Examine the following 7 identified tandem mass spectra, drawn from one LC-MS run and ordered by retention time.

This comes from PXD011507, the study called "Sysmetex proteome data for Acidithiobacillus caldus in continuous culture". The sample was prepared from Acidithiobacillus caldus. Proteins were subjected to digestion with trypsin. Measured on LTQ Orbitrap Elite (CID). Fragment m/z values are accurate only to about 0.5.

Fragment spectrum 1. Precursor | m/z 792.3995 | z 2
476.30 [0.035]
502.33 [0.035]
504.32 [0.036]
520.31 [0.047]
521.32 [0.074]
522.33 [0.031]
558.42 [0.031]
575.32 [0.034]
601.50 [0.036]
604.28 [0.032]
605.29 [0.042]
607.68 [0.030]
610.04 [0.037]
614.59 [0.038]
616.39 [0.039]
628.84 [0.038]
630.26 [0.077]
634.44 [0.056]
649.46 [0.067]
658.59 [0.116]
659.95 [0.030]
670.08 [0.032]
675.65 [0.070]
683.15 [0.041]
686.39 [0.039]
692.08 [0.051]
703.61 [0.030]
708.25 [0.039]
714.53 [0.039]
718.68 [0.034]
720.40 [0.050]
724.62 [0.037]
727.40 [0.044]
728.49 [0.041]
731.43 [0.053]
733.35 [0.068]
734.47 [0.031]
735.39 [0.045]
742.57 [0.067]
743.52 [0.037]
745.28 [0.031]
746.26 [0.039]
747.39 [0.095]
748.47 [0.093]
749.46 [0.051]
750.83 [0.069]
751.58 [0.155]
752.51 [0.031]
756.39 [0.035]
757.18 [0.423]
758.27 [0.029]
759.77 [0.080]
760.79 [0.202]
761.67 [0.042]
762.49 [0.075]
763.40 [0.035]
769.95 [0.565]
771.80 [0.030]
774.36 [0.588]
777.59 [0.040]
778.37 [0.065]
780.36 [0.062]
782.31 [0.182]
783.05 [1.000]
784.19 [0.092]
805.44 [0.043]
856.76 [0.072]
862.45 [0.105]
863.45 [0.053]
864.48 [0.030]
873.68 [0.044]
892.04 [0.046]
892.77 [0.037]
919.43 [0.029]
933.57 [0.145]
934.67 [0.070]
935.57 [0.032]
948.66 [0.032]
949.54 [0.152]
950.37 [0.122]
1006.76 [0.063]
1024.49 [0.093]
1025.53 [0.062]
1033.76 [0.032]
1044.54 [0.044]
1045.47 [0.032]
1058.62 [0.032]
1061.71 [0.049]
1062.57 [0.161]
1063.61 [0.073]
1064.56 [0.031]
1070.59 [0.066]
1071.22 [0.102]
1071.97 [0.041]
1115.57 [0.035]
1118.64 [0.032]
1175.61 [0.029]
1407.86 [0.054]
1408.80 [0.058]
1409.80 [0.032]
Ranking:
1. VTYREAGGNLGGTMR as its M+2 isotope (0.99)
Fragment ions: 502.33 = b4-18, 504.32 = y5-17, 520.31 = b4, 521.32 = y5, 522.33 = y5+i, 616.39 = y6-18, 634.44 = y6, 649.46 = b5, 720.40 = b6, 731.43 = y7-17, 748.47 = y7, 782.31 = prec-18^2, 805.44 = y8, 862.45 = y9, 863.45 = y9+i, 933.57 = y10, 934.67 = y10+i, 1062.57 = y11, 1063.61 = y11+i, 1118.64 = b11, 1175.61 = b12

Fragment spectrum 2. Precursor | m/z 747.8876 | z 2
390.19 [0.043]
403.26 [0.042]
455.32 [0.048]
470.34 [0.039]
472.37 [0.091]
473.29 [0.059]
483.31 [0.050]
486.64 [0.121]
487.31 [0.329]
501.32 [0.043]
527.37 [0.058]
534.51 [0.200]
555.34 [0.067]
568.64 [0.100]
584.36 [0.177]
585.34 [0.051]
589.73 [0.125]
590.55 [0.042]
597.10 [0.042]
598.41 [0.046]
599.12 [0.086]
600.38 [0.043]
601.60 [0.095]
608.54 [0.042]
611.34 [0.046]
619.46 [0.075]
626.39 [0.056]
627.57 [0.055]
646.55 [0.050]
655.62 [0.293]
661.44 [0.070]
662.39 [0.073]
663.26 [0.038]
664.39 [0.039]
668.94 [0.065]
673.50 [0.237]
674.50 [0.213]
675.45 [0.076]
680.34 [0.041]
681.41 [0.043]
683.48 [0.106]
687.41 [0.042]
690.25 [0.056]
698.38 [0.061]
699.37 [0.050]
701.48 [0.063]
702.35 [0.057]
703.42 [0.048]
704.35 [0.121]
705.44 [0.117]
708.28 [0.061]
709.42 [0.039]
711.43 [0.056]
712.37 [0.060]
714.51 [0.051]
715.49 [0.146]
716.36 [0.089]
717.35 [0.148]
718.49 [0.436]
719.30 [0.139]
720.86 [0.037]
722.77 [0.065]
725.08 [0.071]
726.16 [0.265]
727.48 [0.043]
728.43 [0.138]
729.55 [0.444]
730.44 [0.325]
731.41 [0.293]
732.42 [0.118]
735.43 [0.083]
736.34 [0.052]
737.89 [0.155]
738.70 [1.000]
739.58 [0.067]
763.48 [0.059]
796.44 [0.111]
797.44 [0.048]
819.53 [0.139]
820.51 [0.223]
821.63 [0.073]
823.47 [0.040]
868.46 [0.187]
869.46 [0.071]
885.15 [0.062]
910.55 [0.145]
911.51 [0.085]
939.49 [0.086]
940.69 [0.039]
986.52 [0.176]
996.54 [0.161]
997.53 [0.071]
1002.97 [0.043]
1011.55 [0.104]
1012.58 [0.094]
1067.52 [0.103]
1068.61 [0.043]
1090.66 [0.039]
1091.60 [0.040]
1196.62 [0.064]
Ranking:
1. ALLEAGAHFGHQSR as its M+1 isotope (0.99)
Fragment ions: 390.19 = y3, 534.51 = y10^2, 555.34 = b6, 584.36 = y5, 585.34 = y5+i, 599.12 = y11^2, 626.39 = b7, 655.62 = y12^2, 731.41 = y6, 732.42 = y6+i, 735.43 = a8, 738.70 = prec-18^2, 763.48 = b8, 868.46 = y7, 869.46 = y7+i, 910.55 = b9, 911.51 = b9+i, 939.49 = y8, 940.69 = y8+i, 996.54 = y9, 997.53 = y9+i, 1067.52 = y10, 1068.61 = y10+i, 1196.62 = y11

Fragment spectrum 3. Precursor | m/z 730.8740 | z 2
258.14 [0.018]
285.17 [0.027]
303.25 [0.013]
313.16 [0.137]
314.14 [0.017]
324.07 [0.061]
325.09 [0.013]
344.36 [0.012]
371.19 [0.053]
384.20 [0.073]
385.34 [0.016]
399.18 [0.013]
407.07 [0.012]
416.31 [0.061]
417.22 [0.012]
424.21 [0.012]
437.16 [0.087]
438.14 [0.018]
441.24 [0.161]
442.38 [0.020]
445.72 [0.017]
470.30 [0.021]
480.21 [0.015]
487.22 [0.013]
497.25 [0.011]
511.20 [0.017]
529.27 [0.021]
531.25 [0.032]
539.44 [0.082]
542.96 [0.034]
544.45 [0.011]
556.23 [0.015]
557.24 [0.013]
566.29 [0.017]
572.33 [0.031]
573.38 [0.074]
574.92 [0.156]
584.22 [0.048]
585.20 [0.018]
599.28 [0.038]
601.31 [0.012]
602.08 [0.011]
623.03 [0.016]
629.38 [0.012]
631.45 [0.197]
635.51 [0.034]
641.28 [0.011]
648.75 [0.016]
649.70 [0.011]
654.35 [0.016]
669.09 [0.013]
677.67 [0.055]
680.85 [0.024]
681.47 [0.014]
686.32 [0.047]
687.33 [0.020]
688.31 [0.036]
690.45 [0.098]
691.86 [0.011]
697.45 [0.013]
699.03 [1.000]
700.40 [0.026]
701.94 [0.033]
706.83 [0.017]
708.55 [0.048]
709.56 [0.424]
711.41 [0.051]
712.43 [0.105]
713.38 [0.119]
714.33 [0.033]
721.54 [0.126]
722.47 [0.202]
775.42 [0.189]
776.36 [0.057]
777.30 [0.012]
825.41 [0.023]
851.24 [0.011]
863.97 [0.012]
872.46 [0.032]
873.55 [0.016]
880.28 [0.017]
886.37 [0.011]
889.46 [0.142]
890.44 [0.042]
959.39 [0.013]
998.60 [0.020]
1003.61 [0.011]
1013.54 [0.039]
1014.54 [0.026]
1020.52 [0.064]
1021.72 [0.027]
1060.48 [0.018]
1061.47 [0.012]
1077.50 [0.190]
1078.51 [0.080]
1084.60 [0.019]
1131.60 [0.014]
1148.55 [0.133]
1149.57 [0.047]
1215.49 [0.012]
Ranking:
1. [Carbamyl]-GVIAGMNPM[Oxidation]DLKR (0.90)
Fragment ions: 313.16 = b3, 384.20 = b4, 385.34 = b4+i, 416.31 = y3, 417.22 = y3+i, 441.24 = b5, 442.38 = b5+i, 531.25 = y4, 539.44 = y9^2, 572.33 = b6, 574.92 = y10^2, 631.45 = y11^2, 680.85 = y12^2, 686.32 = b7, 687.33 = b7+i, 775.42 = y6, 776.36 = y6+i, 872.46 = y7-17, 873.55 = y7-17+i, 889.46 = y7, 890.44 = y7+i, 1020.52 = y8, 1021.72 = y8+i, 1077.50 = y9, 1078.51 = y9+i, 1148.55 = y10, 1149.57 = y10+i

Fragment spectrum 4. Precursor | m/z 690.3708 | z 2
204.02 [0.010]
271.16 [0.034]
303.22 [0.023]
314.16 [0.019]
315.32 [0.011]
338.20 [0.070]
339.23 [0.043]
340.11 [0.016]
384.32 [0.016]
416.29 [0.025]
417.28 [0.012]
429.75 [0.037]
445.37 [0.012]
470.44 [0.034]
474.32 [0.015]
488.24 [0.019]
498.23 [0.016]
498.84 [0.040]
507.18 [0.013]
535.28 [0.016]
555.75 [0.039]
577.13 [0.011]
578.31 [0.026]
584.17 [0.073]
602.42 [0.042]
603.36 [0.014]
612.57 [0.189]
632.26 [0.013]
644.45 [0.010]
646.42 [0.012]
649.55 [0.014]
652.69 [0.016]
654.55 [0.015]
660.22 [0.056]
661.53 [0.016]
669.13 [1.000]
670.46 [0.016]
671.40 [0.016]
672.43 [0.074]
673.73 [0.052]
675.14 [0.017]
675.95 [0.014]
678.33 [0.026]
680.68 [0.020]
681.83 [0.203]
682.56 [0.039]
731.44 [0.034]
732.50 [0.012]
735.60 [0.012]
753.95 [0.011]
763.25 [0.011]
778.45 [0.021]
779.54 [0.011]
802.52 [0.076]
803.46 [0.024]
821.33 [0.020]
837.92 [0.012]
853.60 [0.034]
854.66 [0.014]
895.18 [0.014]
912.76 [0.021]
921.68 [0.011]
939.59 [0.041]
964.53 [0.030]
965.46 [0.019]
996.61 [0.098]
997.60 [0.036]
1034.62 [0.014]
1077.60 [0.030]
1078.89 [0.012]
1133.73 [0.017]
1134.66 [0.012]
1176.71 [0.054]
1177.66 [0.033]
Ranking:
1. [Carbamyl]-LGGIGHAEGEIVGK (0.85)
Fragment ions: 271.16 = b3, 303.22 = y3, 416.29 = y4, 470.44 = y9^2, 498.84 = y10^2, 578.31 = b6, 602.42 = y6, 603.36 = y6+i, 612.57 = y13^2, 731.44 = y7, 732.50 = y7+i, 778.45 = b8, 779.54 = b8+i, 802.52 = y8, 803.46 = y8+i, 939.59 = y9, 964.53 = b10, 965.46 = b10+i, 996.61 = y10, 997.60 = y10+i, 1077.60 = b11, 1176.71 = b12, 1177.66 = b12+i

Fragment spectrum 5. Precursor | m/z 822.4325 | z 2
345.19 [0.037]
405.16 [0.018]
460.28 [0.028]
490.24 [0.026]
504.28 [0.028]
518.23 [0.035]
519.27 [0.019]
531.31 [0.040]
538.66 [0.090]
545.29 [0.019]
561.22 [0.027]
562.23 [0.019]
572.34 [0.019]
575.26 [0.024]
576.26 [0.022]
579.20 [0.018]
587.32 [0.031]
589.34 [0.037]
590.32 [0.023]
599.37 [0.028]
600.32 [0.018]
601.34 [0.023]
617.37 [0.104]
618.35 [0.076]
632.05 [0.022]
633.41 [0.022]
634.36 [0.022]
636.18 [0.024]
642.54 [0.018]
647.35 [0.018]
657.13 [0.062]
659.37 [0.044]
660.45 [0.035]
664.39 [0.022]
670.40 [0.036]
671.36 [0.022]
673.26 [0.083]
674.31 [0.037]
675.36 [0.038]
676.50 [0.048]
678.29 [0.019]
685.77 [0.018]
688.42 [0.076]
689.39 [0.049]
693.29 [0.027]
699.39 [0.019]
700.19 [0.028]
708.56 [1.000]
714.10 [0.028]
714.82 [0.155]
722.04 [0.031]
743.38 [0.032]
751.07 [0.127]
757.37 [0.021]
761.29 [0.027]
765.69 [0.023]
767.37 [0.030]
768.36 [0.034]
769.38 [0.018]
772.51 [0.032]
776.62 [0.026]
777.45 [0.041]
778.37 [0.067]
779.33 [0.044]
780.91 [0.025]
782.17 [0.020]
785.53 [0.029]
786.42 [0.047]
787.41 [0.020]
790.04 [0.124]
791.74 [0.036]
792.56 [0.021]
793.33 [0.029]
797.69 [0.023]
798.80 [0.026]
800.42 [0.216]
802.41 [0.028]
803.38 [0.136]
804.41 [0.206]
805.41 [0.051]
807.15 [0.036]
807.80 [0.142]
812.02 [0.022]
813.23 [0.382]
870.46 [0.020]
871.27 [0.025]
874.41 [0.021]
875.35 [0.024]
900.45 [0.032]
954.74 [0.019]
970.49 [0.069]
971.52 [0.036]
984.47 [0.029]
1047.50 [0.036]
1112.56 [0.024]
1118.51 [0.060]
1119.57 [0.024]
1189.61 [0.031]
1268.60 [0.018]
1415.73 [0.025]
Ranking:
1. LNPEAAM[Oxidation]QLQAELAK as its M+1 isotope (0.99)
Fragment ions: 460.28 = y4, 531.31 = y5, 659.37 = y6, 708.56 = y13^2, 743.38 = b7, 772.51 = y7, 813.23 = prec-18^2, 871.27 = b8, 900.45 = y8, 984.47 = b9, 1047.50 = y9, 1112.56 = b10, 1118.51 = y10, 1119.57 = y10+i, 1189.61 = y11, 1415.73 = y13

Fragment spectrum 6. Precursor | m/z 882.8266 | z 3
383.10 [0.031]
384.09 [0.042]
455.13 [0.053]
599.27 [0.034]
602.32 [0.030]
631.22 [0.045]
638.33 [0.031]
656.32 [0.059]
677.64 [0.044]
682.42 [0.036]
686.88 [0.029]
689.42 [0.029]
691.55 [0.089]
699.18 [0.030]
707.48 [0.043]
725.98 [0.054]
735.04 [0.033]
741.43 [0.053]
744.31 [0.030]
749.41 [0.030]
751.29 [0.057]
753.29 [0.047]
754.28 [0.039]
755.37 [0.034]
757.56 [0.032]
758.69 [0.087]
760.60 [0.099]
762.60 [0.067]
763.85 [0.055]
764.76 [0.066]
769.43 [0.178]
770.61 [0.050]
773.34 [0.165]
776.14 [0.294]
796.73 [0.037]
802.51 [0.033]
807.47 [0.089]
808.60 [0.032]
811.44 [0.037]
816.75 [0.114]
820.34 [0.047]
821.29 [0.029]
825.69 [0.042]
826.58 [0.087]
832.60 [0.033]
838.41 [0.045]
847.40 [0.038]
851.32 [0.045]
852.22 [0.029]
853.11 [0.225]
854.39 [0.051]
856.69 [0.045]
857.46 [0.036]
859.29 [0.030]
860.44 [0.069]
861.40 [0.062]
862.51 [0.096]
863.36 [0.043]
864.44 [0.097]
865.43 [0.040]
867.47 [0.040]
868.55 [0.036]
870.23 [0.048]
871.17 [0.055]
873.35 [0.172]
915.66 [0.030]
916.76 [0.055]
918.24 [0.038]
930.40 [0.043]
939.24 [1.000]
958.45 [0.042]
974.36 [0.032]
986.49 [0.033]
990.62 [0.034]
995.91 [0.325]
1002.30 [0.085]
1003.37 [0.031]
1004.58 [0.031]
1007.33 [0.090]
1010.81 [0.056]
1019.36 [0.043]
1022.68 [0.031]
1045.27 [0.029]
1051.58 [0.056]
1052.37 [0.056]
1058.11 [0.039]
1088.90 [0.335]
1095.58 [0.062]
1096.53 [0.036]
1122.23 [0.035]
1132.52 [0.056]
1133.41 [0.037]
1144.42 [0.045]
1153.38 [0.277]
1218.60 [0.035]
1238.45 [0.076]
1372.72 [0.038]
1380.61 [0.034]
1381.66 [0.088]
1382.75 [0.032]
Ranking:
1. AVGLEWLPQTPPRPLLEGVVSAGMK as its M+1 isotope (0.90)
Fragment ions: 656.32 = b6, 691.55 = y7, 769.43 = b7, 770.61 = b7+i, 776.14 = y15^2, 826.58 = y16^2, 939.24 = y18^2, 990.62 = y10, 995.91 = y19^2, 1088.90 = y20^2, 1095.58 = b10, 1096.53 = b10+i, 1153.38 = y21^2

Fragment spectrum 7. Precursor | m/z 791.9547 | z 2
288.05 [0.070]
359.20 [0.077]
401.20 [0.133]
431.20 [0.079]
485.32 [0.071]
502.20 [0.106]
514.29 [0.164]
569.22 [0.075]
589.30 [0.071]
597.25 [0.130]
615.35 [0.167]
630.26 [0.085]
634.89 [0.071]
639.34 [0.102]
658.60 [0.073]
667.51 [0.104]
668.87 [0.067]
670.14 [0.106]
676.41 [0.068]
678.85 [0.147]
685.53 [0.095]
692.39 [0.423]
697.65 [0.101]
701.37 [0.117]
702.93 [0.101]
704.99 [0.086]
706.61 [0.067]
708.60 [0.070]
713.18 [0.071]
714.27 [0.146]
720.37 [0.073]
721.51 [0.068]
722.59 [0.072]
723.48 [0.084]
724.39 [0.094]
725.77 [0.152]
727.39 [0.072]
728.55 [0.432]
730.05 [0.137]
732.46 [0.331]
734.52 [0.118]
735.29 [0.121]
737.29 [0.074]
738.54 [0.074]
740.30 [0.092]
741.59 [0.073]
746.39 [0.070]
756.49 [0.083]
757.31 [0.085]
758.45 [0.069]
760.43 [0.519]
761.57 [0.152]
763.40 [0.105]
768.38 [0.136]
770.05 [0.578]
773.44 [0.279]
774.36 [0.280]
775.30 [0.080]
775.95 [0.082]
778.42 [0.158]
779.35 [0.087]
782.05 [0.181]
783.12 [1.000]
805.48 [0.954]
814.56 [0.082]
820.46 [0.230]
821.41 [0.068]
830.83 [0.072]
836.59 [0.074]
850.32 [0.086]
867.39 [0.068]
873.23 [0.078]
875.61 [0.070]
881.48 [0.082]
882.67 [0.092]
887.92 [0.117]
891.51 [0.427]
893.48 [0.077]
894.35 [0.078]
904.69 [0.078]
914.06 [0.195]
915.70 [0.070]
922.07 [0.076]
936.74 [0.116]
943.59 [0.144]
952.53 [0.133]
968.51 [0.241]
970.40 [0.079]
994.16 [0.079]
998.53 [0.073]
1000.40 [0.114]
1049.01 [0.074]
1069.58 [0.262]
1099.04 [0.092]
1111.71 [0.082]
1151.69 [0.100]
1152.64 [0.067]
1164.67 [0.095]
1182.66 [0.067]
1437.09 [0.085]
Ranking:
1. [Carbamyl]-LMLLTYLPTYALK (0.85)
Fragment ions: 288.05 = b2, 401.20 = b3, 514.29 = b4, 597.25 = b5-18, 615.35 = b5, 692.39 = y6, 760.43 = b6-18, 761.57 = b6-18+i, 778.42 = b6, 779.35 = b6+i, 783.12 = prec-18^2, 805.48 = y7, 891.51 = b7, 968.51 = y8, 1069.58 = y9, 1164.67 = y10-18, 1182.66 = y10